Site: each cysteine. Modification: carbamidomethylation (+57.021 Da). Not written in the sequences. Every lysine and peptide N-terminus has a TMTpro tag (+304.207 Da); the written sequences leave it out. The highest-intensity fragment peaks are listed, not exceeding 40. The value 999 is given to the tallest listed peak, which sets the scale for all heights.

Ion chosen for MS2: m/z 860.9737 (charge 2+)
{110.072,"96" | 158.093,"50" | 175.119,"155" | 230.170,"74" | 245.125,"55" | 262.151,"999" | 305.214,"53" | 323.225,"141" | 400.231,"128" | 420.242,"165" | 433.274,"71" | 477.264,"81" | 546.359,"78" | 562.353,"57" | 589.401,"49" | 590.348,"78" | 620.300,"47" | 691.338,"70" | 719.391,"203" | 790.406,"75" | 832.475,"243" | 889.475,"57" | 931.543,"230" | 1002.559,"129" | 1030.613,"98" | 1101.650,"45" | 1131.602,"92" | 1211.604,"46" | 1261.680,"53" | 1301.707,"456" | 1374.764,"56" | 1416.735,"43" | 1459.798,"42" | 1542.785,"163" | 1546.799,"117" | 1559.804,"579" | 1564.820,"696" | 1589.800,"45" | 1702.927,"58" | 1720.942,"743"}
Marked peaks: 158.093 y1-NH3 | 175.119 y1 | 245.125 y2-NH3 | 262.151 y2 | 305.214 tag ion | 420.242 b1 | 477.264 b2 | 562.353 a3 | 590.348 b3 | 620.300 y6 | 691.338 y7 | 719.391 b4 | 790.406 y8 | 832.475 b5 | 889.475 y9 | 931.543 b6 | 1002.559 y10 | 1030.613 b7 | 1101.650 b8 | 1131.602 y11 | 1301.707 y13 | 1459.798 b12 | 1720.942 precursor
Candidates, best first: {"DGIELVVASVGDSR": 0.99}
Modified residues: only the fixed ones | Chemical formula: C67[13C]7H126N18[15N]2O26 | Precursor error: +0.0 ppm | Explained intensity: 63% | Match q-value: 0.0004 | Source protein: Protein phosphatase Mn(2+)-dependent 1K (PPM1K, Q8N3J5) | Residues: 197-210 | Measured neutral mass: 1719.933 Da | Order not fixed by the main ion series: S9-D12

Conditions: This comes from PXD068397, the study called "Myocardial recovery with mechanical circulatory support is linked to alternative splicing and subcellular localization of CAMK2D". Sample from Homo sapiens. Digestion enzyme: trypsin. The data come from Q Exactive HF-X. Fragment m/z values are singly charged equivalents where a charge could be assigned, and as recorded otherwise.